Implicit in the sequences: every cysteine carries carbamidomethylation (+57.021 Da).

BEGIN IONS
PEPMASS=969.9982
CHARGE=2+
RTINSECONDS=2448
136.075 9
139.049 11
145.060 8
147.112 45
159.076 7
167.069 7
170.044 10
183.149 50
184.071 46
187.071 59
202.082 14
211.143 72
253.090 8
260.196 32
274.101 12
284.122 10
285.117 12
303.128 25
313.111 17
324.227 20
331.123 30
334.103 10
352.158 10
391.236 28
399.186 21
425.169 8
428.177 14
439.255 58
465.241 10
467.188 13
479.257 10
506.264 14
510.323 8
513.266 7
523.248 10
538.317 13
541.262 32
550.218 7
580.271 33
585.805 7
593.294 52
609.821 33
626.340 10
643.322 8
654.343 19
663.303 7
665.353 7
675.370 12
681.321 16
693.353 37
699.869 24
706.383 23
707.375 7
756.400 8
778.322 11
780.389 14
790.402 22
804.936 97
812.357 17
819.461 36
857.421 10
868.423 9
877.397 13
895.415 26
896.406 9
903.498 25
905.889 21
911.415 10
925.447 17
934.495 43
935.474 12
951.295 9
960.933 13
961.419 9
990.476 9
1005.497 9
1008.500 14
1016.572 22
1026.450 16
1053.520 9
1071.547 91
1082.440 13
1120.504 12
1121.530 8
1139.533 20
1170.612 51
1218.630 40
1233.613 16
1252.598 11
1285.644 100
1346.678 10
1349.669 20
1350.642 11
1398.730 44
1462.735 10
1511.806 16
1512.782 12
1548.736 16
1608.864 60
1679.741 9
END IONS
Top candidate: GSGEPLIDVHDLISDMIK, probability 0.99
PTMs: none; Calculated mass: 1937.9768 Da; Precursor error: +2.6 ppm; Explained intensity: 66%; Backbone bonds with an ion: 16 of 17; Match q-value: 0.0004; Precursor neutral mass: 1937.982 Da; Order not fixed by the main ion series: G1-S2
Identified fragments: 147.112 -> y1 | 260.196 -> y2 | 391.236 -> y3 | 506.264 -> y4 | 593.294 -> y5 | 706.383 -> y6 | 819.461 -> y7 | 934.495 -> y8 | 1071.547 -> y9 | 1170.612 -> y10 | 585.805 -> y10++ | 1285.644 -> y11 | 643.322 -> y11++ | 1398.730 -> y12 | 699.869 -> y12++ | 1511.806 -> y13 | 756.400 -> y13++ | 1608.864 -> y14 | 804.936 -> y14++ | 145.060 -> b2 | 202.082 -> b3 | 331.123 -> b4 | 428.177 -> b5 | 541.262 -> b6 | 654.343 -> b7 | 1005.497 -> b10 | 1233.613 -> b12 | 1346.678 -> b13 | 1548.736 -> b15 | 1053.520 -> y9-H2O | 184.071 -> b3-H2O | 313.111 -> b4-H2O | 523.248 -> b6-H2O | 303.128 -> a4 | 513.266 -> a6 | 159.076 -> int GE-CO | 183.149 -> int PL-CO | 187.071 -> int GE | 211.143 -> int PL | 253.090 -> int HD | 274.101 -> int SGE | 284.122 -> int GEP | 324.227 -> int PLI | 334.103 -> int SDM | 352.158 -> int DVH | 439.255 -> int PLID | 465.241 -> int IDVH | 467.188 -> int DVHD | 479.257 -> int HDLI

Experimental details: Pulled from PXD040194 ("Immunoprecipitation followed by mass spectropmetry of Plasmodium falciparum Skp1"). Source species: Plasmodium falciparum 3D7. Proteins were cut into peptides with trypsin. Data were collected with HCD fragmentation on Q Exactive HF.